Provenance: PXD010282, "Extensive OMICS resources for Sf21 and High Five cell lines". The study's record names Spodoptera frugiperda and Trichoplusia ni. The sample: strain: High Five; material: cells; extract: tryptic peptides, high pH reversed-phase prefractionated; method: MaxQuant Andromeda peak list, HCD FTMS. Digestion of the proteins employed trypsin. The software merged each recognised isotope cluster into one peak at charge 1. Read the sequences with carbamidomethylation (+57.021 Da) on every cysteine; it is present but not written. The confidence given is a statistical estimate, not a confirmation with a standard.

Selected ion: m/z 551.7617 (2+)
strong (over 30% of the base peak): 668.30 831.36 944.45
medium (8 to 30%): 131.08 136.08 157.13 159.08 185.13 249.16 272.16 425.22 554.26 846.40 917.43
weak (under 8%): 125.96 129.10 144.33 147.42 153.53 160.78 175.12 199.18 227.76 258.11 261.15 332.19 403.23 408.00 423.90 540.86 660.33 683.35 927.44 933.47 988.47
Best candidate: SALYNEYSR 0.99
Calculated monoisotopic mass: 1101.5091 Da | Error: -0.2 ppm | Backbone bonds with an ion: 6 of 8 | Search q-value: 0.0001 | Taxon: Trichoplusia ni | Observed mass: 1101.509 Da
Annotation:
y(1)	175.12
y(3)	425.22
y(4)	554.26
y(5)	668.30
y(6)	831.36
y(7)	944.45
b(2)	159.08
b(3)	272.16
a(2)	131.08
internal AL-28	157.13
internal AL	185.13
Imm-Y	136.08